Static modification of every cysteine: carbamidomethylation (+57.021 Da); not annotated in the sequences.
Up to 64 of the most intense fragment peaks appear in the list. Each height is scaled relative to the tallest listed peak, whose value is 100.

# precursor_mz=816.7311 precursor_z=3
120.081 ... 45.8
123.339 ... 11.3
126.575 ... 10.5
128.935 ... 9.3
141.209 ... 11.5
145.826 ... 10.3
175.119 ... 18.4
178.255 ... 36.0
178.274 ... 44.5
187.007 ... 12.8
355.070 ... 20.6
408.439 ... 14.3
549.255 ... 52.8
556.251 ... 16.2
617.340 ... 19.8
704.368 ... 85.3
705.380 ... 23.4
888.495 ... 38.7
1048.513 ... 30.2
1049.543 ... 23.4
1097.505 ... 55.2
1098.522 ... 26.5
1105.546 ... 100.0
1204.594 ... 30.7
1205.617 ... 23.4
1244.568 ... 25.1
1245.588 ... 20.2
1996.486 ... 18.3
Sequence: (carb)-FLHDPSATQGFVGCALSSNIQR
Conf.: very weak, 30%
Measured neutral mass: 2447.171 Da
Annotation:
ion	m/z
y10	1105.546
y6	704.368
b10	1097.505
b10(2+)	549.255
immonium F	120.081
y8	888.495
y11	1204.594
y9	1048.513
b11	1244.568
y5	617.340
y1	175.119
b4	556.251

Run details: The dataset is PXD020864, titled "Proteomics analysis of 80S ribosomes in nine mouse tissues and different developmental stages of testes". The origin of the sample is Mus musculus. Sample details: material: kidney; time: adult; extract: 80S ribosome (monosome) proteins. Proteins were digested with trypsin. MS instrument: Orbitrap Fusion Lumos | fragmentation: HCD.